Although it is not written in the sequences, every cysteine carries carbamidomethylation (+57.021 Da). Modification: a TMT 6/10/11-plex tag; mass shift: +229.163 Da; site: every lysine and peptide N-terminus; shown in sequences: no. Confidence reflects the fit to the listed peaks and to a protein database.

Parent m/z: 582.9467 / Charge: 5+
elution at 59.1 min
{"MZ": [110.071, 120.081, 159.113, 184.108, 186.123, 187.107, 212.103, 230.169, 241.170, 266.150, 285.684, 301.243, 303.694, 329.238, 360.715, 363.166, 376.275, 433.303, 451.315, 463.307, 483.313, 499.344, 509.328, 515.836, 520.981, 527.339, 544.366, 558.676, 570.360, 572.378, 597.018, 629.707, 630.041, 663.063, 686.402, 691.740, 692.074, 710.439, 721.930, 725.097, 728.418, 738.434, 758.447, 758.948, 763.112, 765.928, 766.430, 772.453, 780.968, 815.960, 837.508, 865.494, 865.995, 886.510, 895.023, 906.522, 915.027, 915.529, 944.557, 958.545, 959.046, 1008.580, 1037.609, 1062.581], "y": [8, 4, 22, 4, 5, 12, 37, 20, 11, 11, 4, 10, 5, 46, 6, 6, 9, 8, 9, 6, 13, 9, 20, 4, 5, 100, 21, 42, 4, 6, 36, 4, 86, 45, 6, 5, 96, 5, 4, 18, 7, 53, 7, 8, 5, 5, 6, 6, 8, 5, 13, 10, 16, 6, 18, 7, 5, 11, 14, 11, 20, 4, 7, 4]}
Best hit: VPTPNVSVVDLTCRLEKPAK
Assignment confidence: almost certain
Formula: C121[13C]12H227N30[15N]3O36S
Monoisotopic mass: 2909.6981 Da
Precursor mass error: -0.3 ppm
Matched intensity: 78%
Annotation: {"527.339": "b_3+", "692.074": "y_14+++", "630.041": "y_12+++", "738.434": "b_5+", "329.238": "b_1+", "663.063": "y_13+++", "558.676": "y_10+++", "212.103": "internal PN", "597.018": "y_11+++", "159.113": "internal VS-CO", "544.366": "y_3+", "230.169": "cleaved tag", "509.328": "b_3-H2O+", "725.097": "y_15+++", "895.023": "y_11++", "944.557": "y_12++", "837.508": "b_6+", "187.107": "internal VS", "301.243": "a_1+", "499.344": "a_3+", "376.275": "y_1+", "451.315": "y_4++", "780.968": "y_9++", "1037.609": "y_14++", "906.522": "b_7-H2O+", "772.453": "y_9-NH3++", "572.378": "y_6++", "886.510": "y_11-NH3++", "710.439": "a_5+", "763.112": "y_16+++", "520.981": "y_9+++", "515.836": "y_5++", "184.108": "internal PN-CO", "721.930": "y_8-NH3++"}

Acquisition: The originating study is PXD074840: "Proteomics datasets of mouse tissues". The sample is from Mus musculus. Sample conditions: strain: C57BL/6N; sex: male and female mixed in TMT set. For digestion, trypsin was used. Which instrument and fragmentation? Orbitrap Exploris 240 and HCD.